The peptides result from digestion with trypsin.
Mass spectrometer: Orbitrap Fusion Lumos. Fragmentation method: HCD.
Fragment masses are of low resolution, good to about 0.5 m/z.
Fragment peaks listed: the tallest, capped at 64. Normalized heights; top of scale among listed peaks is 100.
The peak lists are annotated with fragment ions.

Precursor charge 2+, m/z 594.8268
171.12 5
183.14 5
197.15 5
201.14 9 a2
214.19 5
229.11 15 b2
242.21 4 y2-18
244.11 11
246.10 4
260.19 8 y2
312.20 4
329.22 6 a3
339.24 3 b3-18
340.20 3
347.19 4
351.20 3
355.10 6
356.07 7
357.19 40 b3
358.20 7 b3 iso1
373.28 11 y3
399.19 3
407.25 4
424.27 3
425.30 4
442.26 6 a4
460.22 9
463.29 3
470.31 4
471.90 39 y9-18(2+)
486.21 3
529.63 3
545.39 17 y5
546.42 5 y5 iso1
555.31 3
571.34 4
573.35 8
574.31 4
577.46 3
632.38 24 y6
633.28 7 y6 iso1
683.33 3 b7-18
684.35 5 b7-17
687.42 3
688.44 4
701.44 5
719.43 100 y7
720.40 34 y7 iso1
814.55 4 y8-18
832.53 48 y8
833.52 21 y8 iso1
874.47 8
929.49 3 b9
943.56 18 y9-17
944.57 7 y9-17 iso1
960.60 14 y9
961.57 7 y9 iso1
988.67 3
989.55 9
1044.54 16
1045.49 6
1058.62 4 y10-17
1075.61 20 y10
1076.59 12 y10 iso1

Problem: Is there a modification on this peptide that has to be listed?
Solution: None.

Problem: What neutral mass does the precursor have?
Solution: Subtract 1.00728 from the m/z and multiply the result by 2: 1187.639 Da.

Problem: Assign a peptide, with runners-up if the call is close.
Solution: LDQLSSGDLIK (confident, 99%)

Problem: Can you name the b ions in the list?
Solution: b2, b3 and b9.

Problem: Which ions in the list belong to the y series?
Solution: y2, y3, y5, y6, y7, y8, y9 and y10.